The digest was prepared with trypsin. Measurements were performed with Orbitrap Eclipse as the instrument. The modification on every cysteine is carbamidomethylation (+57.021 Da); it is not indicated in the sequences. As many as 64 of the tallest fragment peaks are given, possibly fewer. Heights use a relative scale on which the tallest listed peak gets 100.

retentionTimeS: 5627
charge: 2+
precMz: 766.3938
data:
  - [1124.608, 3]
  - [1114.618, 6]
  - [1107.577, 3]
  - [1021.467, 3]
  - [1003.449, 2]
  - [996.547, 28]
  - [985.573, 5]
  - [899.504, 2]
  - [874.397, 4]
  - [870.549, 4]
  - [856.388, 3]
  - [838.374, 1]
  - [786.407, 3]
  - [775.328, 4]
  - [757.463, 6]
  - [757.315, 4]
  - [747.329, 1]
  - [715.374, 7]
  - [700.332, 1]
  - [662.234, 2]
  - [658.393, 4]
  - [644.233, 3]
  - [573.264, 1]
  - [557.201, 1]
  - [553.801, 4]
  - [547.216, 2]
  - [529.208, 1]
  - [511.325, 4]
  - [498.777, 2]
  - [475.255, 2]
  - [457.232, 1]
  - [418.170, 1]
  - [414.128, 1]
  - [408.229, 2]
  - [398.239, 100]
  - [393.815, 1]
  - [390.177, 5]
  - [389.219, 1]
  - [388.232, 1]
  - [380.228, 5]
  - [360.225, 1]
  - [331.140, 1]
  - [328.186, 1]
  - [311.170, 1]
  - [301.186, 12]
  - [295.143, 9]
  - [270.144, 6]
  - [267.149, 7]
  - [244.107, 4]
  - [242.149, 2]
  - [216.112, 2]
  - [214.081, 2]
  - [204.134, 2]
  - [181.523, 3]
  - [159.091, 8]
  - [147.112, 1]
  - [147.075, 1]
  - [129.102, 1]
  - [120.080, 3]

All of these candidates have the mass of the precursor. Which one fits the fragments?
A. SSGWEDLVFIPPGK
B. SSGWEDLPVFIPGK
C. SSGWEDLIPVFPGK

Best fit: A

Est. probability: 99%
Peaks accounted for: imm. F at 120.080, y1-H2O at 129.102, a2 at 147.075, y1 at 147.112, imm. W at 159.091, y2 at 204.134, b3-H2O at 214.081, internal GW-CO at 216.112, internal GW at 244.107, y3 at 301.186, internal DLV at 328.186, internal SGW at 331.140, y4-H2O at 380.228, a4 at 390.177, y4 at 398.239, b4 at 418.170, internal EDLV at 457.232, internal DLVF at 475.255, y5 at 511.325, b5-H2O at 529.208, b5 at 547.216, b6-H2O at 644.233, y6 at 658.393, b6 at 662.234, a7 at 747.329, b7-H2O at 757.315, y7 at 757.463, b7 at 775.328, b8-H2O at 856.388, y8 at 870.549, b8 at 874.397, y9 at 985.573, b9-H2O at 1003.449, b9 at 1021.467, y10 at 1114.618
Probably mixed in: FFIQPLAPTEAAAR [z=2] - b2 at 295.143, y4 at 388.232, b3 at 408.229, y7 at 715.374, y8 at 786.407, y10 at 996.547, y11 at 1124.608